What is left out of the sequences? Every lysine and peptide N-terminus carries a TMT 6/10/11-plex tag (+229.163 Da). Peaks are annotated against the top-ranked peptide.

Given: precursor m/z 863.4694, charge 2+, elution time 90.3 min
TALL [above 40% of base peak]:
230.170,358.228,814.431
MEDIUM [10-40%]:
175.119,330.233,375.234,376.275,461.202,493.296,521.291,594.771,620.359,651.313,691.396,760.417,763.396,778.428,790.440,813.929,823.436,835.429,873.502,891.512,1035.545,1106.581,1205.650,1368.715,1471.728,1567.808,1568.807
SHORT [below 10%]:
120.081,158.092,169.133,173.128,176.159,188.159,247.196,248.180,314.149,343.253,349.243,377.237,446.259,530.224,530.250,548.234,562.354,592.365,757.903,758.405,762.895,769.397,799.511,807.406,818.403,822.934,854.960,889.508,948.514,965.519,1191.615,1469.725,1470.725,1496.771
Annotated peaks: y1 175.119; y3 375.234; y7 835.429; y8 948.514; y9 1035.545; y10 1106.581; y11 1205.650; y12 1368.715; b1 358.228; b2 521.291; b3 620.359; b4 691.396; b5 778.428; b6 891.512; y1-NH3 158.092; y7-NH3 818.403; b5-H2O 760.417; b6-H2O 873.502; a1 330.233; a2 493.296; a3 592.365; precursor-NH3(2+) 854.960; internal-PSFE 461.202; internal-PSFES 548.234; imm(F) 120.081; cleaved tag 230.170
Match: QYVASLPSFESIR
Assignment confidence: 99%
Modified residues: only the fixed ones | Molecular formula: C76[13C]4H125N18[15N]O23 | Monoisotopic mass: 1724.9300 Da | Matched intensity: 59% | Cleavages seen: 8 of 12 | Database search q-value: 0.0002 | From protein: Apolipophorins (apolpp, Q9V496) | Position in protein: 2624-2636 | Measured neutral mass: 1724.924 Da

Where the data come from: Sample: Drosophila melanogaster. Sample details: run type: fraction series; strain: w1118; material: thorax (skeletal muscle), male; mixed conditions: age 1 week and 8 weeks; fraction: 1. Digest: trypsin. Fragmentation by HCD; spectra measured on Orbitrap Fusion.